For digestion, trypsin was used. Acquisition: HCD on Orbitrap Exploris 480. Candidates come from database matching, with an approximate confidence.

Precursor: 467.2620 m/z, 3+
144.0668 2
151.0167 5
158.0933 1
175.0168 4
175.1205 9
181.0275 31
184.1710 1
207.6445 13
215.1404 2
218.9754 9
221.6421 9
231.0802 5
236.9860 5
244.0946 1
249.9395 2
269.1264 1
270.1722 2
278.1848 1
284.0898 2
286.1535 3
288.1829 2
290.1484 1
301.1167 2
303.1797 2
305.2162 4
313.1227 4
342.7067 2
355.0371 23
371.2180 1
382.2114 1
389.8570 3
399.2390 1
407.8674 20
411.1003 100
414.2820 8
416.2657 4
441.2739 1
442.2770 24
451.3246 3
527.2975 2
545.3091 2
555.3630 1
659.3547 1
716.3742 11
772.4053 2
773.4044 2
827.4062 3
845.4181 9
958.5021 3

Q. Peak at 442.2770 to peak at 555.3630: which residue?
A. Peak-to-peak difference 113.0860; matches leucine or isoleucine (L/I), residue mass 113.0841.

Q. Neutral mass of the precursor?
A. First m/z − 1.00728, then × 3: 1398.764 Da.

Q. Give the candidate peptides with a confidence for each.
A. (+304.21)-HLEGNELQR [99%]

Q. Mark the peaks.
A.
mz,ion
158.0933,y1-NH3
175.1205,y1
221.6421,b1++
278.1848,b2++
286.1535,y2-NH3
301.1167,internal EGN
303.1797,y2
305.2162,tag ion
342.7067,b3++
371.2180,b4++
399.2390,y3-NH3
414.2820,a1
416.2657,y3
442.2770,b1
527.2975,y4-H2O
545.3091,y4
555.3630,b2
659.3547,y5
716.3742,y6
827.4062,y7-H2O
845.4181,y7
958.5021,y8

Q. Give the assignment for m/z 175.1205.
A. That's y1 at m/z 175.1205, in other words the last residue (R), charge 1+.

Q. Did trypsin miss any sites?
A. No, none.